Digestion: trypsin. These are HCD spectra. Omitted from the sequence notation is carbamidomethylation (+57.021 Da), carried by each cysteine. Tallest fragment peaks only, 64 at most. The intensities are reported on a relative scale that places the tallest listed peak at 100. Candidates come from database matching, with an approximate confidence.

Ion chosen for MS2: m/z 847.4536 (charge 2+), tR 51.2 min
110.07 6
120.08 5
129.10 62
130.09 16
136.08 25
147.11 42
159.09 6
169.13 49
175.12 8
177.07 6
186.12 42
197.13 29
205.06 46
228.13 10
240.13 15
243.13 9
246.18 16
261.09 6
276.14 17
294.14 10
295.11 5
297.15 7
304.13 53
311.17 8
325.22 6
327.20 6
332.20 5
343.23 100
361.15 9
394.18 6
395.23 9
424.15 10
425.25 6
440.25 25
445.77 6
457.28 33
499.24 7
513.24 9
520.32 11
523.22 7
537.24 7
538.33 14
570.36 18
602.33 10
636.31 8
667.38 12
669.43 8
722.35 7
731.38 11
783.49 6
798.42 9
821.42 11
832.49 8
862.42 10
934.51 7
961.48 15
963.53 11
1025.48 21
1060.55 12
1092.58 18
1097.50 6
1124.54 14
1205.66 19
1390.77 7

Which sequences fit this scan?
  M[Oxidation]GVGKLEMYVLNPVK | 0.99

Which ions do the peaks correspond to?
y1	147.11
y2	246.18
y3	343.23
y4	457.28
y5	570.36
y6	669.43
y7	832.49
y8	963.53
y9	1092.58
y10	1205.66
y11^2	667.38
y12	1390.77
b2	205.06
b3	304.13
b4	361.15
b6	602.33
b7	731.38
b8	862.42
b9	1025.48
b9^2	513.24
b10	1124.54
y1-18	129.10
y1-17	130.09
y3-18	325.22
y4-17	440.25
b3-64	240.13
b4-64	297.15
b5-64	425.25
b6-64	538.33
b8-64	798.42
b9-64	961.48
b10-64	1060.55
a2	177.07
a3	276.14
internal PV-28	169.13
internal GK	186.12
internal PV	197.13
internal LN	228.13
internal LE	243.13
internal EM	261.09
internal MY	295.11
internal NPV	311.17
internal VLN	327.20
internal MYV	394.18
internal EMY	424.15
internal EMYV	523.22
internal LEMY	537.24
imm(Y)	136.08

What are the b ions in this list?
b2, b3, b4, b6, b7, b8, b9 and b10.

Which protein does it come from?
Microtubule-associated protein 1B (MAP1B, P46821), residues 415 to 429.

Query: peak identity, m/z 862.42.
m/z 862.42 is labelled b8, which refers to the first 8 residues (MGVGKLEM), charge 1+.

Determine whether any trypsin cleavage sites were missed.
Cleavage did not occur after K5; the total is 1.